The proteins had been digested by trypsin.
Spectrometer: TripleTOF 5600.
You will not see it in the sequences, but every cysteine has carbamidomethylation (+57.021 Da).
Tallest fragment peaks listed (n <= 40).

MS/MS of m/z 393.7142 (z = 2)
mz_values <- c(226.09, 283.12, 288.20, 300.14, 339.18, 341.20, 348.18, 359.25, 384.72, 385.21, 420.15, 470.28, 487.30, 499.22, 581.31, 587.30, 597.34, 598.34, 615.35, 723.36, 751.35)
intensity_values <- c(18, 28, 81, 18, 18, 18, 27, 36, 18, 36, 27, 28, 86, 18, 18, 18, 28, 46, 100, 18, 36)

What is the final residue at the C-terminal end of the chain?
Arginine, R.

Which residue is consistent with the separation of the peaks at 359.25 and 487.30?
The gap amounts to 128.05; the matching residue is glutamine (Q) at residue mass 128.06.

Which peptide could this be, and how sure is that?
- GNQQALR - 0.98

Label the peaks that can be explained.
288.20 = y2, 359.25 = y3, 487.30 = y4, 615.35 = y5, 499.22 = b5, 470.28 = y4-NH3, 598.34 = y5-NH3

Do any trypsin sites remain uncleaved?
There are none.

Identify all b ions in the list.
b5.

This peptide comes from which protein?
V-type proton ATPase subunit a (Tcirg1, Q91W06), residues 113 to 119.